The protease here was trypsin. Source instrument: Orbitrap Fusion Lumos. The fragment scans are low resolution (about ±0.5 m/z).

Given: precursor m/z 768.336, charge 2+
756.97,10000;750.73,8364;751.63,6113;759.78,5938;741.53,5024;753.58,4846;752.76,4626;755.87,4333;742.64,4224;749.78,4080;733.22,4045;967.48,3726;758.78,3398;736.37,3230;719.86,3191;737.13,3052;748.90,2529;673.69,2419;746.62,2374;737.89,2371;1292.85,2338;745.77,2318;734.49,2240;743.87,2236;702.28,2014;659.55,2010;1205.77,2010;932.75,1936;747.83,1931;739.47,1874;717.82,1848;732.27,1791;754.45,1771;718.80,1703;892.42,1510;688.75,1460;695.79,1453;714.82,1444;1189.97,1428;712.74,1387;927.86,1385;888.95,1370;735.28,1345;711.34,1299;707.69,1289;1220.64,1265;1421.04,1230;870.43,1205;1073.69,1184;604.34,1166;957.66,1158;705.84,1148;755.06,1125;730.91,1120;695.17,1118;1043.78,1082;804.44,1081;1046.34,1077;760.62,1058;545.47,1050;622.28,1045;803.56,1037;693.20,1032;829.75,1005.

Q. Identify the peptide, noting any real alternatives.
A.
1) FAQEQENQDDSKP	very high, 99%

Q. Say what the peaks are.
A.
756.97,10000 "?";750.73,8364 "?";751.63,6113 "?";759.78,5938 "?";741.53,5024 "?";753.58,4846 "?";752.76,4626 "?";755.87,4333 "?";742.64,4224 "?";749.78,4080 "?";733.22,4045 "b6";967.48,3726 "?";758.78,3398 "?";736.37,3230 "?";719.86,3191 "?";737.13,3052 "?";748.90,2529 "?";673.69,2419 "?";746.62,2374 "?";737.89,2371 "?";1292.85,2338 "?";745.77,2318 "?";734.49,2240 "?";743.87,2236 "?";702.28,2014 "?";659.55,2010 "y11^2";1205.77,2010 "?";932.75,1936 "?";747.83,1931 "?";739.47,1874 "?";717.82,1848 "?";732.27,1791 "?";754.45,1771 "?";718.80,1703 "?";892.42,1510 "?";688.75,1460 "?";695.79,1453 "?";714.82,1444 "?";1189.97,1428 "?";712.74,1387 "?";927.86,1385 "?";888.95,1370 "?";735.28,1345 "?";711.34,1299 "?";707.69,1289 "?";1220.64,1265 "?";1421.04,1230 "?";870.43,1205 "?";1073.69,1184 "?";604.34,1166 "b5";957.66,1158 "?";705.84,1148 "?";755.06,1125 "?";730.91,1120 "?";695.17,1118 "?";1043.78,1082 "?";804.44,1081 "?";1046.34,1077 "?";760.62,1058 "?";545.47,1050 "?";622.28,1045 "?";803.56,1037 "?";693.20,1032 "?";829.75,1005 "?".

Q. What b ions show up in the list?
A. b5 and b6.

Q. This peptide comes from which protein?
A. Uncharacterized protein MST1-2 (MST1-2, D8S048), residues 490 to 502; it is shared, with other genes numbering 1.

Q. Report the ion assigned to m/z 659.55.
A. The m/z 659.55 peak is y11^2, meaning the last 11 residues (QEQENQDDSKP), charge 2+.